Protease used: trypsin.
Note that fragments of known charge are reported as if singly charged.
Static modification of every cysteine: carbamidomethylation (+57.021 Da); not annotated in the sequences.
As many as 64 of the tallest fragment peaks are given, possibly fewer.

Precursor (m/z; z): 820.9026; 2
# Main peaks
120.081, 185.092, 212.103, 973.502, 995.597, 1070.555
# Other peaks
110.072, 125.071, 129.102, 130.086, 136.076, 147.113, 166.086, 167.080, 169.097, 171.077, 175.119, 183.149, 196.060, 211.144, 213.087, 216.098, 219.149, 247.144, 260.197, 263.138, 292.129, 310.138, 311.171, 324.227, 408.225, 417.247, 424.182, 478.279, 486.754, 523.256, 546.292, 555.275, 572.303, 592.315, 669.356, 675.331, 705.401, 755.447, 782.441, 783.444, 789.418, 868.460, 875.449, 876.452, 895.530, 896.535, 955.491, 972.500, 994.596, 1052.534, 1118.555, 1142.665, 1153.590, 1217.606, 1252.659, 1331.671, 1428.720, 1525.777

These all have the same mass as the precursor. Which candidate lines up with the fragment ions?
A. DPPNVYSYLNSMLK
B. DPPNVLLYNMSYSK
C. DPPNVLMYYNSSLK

A, namely DPPNVYSYLNSMLK. Matched b and y fragment ions: 15 for A, 10 for B and 11 for C.

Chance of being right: 0.99
Fragment matches: 185.092 [a2]; 1118.555 [y9]; 213.087 [b2]; 955.491 [y8]; 1428.720 [y12]; 129.102 [y1-H2O]; 147.113 [y1]; 311.171 [int(PNV)]; 1217.606 [y10]; 523.256 [b5]; 136.076 [immonium Y]; 424.182 [b4]; 592.315 [y5]; 260.197 [y2]; 868.460 [y7]; 292.129 [b3-H2O]; 1525.777 [y13]; 705.401 [y6]; 310.138 [b3]; 130.086 [y1-NH3]; 1331.671 [y11]; 408.225 [int(PPNV)]